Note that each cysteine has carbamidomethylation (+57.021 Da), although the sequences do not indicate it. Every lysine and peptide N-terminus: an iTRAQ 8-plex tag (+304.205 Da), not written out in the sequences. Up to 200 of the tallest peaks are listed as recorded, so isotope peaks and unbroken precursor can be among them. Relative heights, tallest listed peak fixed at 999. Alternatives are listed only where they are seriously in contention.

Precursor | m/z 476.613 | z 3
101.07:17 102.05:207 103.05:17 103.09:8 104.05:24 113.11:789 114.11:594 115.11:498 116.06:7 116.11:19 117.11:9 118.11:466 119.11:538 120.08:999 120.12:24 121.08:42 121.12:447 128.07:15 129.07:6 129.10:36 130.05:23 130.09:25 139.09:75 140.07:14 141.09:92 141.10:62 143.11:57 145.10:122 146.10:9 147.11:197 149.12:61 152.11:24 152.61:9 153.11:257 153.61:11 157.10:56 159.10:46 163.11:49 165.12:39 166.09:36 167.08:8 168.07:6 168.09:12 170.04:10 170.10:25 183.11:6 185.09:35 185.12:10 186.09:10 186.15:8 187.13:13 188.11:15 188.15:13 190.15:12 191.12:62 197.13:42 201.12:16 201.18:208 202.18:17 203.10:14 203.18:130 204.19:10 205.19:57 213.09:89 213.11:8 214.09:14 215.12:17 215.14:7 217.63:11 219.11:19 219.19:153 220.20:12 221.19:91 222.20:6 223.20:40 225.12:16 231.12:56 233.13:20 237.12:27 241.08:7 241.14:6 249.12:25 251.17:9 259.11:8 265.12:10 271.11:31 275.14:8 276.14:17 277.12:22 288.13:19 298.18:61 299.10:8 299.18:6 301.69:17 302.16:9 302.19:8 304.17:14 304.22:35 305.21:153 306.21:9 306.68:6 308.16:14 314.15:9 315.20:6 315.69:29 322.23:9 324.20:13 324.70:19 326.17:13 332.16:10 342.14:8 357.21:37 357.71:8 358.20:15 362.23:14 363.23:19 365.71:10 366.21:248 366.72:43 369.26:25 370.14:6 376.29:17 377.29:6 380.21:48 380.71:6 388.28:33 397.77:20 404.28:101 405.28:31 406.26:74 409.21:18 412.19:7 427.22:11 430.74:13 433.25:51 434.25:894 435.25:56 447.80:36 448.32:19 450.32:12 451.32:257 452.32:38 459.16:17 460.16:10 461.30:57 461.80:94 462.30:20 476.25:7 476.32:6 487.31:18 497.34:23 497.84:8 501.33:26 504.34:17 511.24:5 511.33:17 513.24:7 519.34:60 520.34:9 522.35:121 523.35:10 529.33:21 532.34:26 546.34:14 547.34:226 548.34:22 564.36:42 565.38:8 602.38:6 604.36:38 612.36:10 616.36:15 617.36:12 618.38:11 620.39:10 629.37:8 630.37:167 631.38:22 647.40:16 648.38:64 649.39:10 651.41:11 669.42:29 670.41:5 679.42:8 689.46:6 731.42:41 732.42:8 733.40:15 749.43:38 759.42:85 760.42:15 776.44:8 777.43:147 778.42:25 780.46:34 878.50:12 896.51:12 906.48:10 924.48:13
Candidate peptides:
* EITEEAK (0.90)
Elemental formula: C48[13C]14H106N14[15N]2O21
Intensity explained: 51%
Protein match: Nesprin-1 (SYNE1, A0A452EW00)
Protein positions: 2281-2287
Species: Capra hircus
Residues the ladder does not order: none
Fragment ions:
  102.05 immonium E
  113.11 tag reporter
  114.11 tag reporter
  115.11 tag reporter
  116.11 tag reporter
  117.11 tag reporter
  118.11 tag reporter
  119.11 tag reporter
  120.12 tag reporter
  121.12 tag reporter
  305.21 cleaved tag
  306.21 cleaved tag+i
  406.26 a1
  434.25 b1
  435.25 b1+i
  451.32 y1
  452.32 y1+i
  504.34 y2-H2O
  519.34 a2
  520.34 a2+i
  522.35 y2
  523.35 y2+i
  529.33 b2-H2O
  547.34 b2
  548.34 b2+i
  620.39 a3
  630.37 b3-H2O
  631.38 b3-H2O+i
  648.38 b3
  649.39 b3+i
  749.43 a4
  759.42 b4-H2O
  760.42 b4-H2O+i
  777.43 b4
  778.42 b4+i

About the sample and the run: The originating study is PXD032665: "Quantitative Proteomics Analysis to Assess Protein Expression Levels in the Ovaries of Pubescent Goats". In terms of species, the sample is from Capra hircus. The sample: strain: Anhui white goat; material: ovary; itraq mix: prepubertal and pubertal ovaries. The peptides result from digestion with trypsin. Instrument = Q Exactive HF.